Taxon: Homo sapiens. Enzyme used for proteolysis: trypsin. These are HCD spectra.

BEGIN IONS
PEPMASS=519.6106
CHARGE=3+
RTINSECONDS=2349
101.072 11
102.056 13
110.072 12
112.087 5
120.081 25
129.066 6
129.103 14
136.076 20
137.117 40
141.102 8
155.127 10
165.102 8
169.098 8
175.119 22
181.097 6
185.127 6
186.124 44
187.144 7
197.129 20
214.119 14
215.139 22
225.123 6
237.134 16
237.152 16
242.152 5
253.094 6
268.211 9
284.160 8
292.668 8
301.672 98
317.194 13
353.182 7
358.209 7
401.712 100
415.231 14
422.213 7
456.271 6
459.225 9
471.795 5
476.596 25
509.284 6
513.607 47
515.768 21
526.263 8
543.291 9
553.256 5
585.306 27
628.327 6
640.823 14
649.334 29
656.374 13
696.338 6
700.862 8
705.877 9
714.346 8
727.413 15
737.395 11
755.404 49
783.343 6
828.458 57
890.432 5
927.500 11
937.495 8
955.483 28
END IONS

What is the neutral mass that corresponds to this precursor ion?
M = (m/z − 1.00728) × 3 = 1555.810 Da.

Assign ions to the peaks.
401.712 [y7^2+] | 301.672 [y5^2+] | 755.404 [b6] | 513.607 [precursor-H2O^3+] | 649.334 [y11-NH3^2+] | 955.483 [b8] | 585.306 [y5-NH3] | 476.596 [y12^3+] | 175.119 [y1] | 215.139 [a2] | 515.768 [y9^2+] | 237.152 [y4^2+] | 727.413 [a6] | 102.056 [a1] | 317.194 [y3] | 101.072 [imm. Q] | 737.395 [b6-H2O] | 459.225 [y8^2+] | 705.877 [y12-NH3^2+] | 292.668 [y5-H2O^2+] | 353.182 [b3-H2O] | 456.271 [y4-NH3] | 509.284 [b4-H2O] | 225.123 [b2-H2O] | 112.087 [imm. R-NH3] | 242.152 [internal LQ]

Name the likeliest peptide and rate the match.
ELQRLDAEERAAR - very strong, 99%